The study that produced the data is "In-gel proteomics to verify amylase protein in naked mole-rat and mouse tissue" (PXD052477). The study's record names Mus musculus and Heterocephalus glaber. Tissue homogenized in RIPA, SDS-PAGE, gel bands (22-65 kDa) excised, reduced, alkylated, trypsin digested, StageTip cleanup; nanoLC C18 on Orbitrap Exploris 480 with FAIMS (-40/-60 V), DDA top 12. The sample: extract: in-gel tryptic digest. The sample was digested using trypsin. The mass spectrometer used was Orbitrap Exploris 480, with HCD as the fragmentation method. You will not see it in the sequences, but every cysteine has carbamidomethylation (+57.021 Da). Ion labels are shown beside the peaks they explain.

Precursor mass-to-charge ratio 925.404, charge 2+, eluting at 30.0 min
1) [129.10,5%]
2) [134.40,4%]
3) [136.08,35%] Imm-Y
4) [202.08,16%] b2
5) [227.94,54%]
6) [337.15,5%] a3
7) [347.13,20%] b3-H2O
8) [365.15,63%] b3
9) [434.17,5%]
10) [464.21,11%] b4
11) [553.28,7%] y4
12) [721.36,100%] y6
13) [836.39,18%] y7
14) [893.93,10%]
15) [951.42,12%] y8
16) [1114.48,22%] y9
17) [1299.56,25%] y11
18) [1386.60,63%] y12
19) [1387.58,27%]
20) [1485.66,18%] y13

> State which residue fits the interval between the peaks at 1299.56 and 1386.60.
The peaks are 87.04 apart, matching serine (S) with residue mass 87.03.

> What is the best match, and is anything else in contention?
- NSYVSGQYDDPASYQR | 99%